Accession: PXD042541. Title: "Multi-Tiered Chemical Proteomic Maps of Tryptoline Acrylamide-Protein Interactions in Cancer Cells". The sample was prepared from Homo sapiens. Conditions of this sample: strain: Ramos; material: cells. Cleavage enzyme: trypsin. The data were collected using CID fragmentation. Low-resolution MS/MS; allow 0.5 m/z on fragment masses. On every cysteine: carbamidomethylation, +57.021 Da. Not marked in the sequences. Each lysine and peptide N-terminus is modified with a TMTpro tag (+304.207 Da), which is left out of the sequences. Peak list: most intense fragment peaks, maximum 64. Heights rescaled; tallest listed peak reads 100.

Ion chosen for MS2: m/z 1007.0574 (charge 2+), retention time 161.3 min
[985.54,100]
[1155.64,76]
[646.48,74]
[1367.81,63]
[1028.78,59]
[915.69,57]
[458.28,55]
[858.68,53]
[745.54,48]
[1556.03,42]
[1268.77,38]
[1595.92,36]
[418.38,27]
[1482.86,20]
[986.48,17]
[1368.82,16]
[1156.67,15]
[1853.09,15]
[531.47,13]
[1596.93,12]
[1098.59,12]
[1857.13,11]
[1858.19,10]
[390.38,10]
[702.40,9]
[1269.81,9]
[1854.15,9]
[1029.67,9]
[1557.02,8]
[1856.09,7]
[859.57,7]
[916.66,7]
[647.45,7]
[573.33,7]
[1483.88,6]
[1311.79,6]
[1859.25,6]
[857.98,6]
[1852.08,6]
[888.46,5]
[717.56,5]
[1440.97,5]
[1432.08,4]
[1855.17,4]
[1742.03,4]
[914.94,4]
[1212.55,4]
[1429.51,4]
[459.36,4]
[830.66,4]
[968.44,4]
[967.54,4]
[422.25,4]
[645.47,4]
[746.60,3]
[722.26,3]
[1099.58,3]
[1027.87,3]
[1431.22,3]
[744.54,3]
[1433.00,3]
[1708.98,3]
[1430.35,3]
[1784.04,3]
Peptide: ILDVIGLPGEEDWPR
Match confidence: very strong
Modified residues: only the fixed ones
Theoretical neutral mass: 2012.0903 Da
Share of listed intensity explained: 89%
Cleavages seen: 12 of 14
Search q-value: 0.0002
Protein match: Cyclin-dependent kinase 6 (CDK6, Q00534)
Peak assignments:
mz,ion
985.54,y8+
1155.64,y10+
646.48,b3+
1367.81,y12+
1028.78,b7+
915.69,b6+
458.28,y3+
858.68,b5+
745.54,b4+
1556.03,b12+
1268.77,y11+
1595.92,y14+
418.38,b1+
1482.86,y13+
986.48,y8+ isotope
1368.82,y12+ isotope
1156.67,y10+ isotope
531.47,b2+
1596.93,y14+ isotope
1098.59,y9+
390.38,a1+
702.40,y5+
1269.81,y11+ isotope
1029.67,b7+ isotope
1557.02,b12+ isotope
859.57,b5+ isotope
916.66,b6+ isotope
647.45,b3+ isotope
573.33,y4+
1483.88,y13+ isotope
1311.79,b10+
888.46,y7+
717.56,a4+
1440.97,b11+
1742.03,b13+
459.36,y3+ isotope
830.66,a5+
968.44,y8-NH3+
967.54,y8-H2O+
746.60,b4+ isotope
1099.58,y9+ isotope